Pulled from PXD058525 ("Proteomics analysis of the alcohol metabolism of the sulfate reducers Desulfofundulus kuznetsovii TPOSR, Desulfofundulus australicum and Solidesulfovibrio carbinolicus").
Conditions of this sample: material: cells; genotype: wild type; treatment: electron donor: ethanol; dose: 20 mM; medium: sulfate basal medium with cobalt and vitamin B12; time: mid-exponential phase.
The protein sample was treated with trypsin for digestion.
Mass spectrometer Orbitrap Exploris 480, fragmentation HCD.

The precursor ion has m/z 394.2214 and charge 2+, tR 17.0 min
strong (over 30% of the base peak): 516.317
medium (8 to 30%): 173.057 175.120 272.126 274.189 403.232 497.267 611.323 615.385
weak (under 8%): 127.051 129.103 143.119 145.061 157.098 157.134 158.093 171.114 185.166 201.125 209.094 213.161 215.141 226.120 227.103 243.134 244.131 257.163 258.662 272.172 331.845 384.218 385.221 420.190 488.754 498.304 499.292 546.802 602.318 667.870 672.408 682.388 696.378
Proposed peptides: {"DGVLEVR": 0.99}
Mods: none
Formula: C33H58N10O12
Calculated monoisotopic mass: 786.4236 Da
Source protein: Hsp20/alpha crystallin family protein (C3Y92_06050, A0A4P6HJQ2)
Position in protein: 129-135
Measured neutral mass: 786.428 Da
Residues the ladder does not order: none
Peak assignments:
129.103 → int. GV-CO
145.061 → a2
157.098 → int. GV
158.093 → y1-NH3
173.057 → b2
175.120 → y1
185.166 → int. VL-CO
213.161 → int. VL
215.141 → int. LE-CO
243.134 → int. LE
244.131 → a3
257.163 → y2-NH3
258.662 → y4^2
272.126 → b3
274.189 → y2
385.221 → y3-H2O
403.232 → y3
498.304 → y4-H2O
499.292 → y4-NH3
516.317 → y4
615.385 → y5
672.408 → y6